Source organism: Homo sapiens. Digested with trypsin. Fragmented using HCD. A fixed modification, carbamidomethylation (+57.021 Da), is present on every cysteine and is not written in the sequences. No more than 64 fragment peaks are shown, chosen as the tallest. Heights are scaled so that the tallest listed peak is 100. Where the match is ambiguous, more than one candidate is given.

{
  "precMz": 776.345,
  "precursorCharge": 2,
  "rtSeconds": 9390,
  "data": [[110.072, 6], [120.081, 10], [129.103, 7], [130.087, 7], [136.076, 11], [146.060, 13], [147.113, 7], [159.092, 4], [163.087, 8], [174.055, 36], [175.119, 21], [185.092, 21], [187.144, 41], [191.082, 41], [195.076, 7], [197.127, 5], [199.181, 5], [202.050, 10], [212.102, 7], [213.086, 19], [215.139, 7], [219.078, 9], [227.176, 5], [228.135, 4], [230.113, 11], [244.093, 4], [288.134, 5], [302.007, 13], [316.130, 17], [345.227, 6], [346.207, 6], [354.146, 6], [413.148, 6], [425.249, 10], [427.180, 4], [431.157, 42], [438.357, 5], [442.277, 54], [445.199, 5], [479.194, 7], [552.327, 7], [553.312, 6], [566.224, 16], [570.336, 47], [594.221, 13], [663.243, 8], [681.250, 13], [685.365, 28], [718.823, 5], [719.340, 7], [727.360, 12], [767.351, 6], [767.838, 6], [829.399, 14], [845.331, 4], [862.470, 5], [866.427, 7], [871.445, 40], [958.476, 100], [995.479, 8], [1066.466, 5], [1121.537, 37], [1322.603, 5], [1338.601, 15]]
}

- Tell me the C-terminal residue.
  R, that is, arginine.

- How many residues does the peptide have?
  Peptide length = 12 residues.

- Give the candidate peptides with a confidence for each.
  DPW[Dioxidation]YSWDQPGLR (fairly confident)

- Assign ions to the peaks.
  {"imm. Y": 136.076, "imm. W": 159.092, "y1": 175.119, "a2": 185.092, "b2-18": 195.076, "b2": 213.086, "int. DQ": 244.093, "int. PW[Dioxidation]-28": 288.134, "int. PW[Dioxidation]": 316.130, "y3": 345.227, "b3-18": 413.148, "y4-17": 425.249, "b3": 431.157, "y4": 442.277, "int. PW[Dioxidation]Y": 479.194, "y5-17": 553.312, "a4": 566.224, "y5": 570.336, "b4": 594.221, "b5-18": 663.243, "b5": 681.250, "y6": 685.365, "parent-18^2": 767.351, "parent-17^2": 767.838, "y7": 871.445, "y8": 958.476, "y9": 1121.537}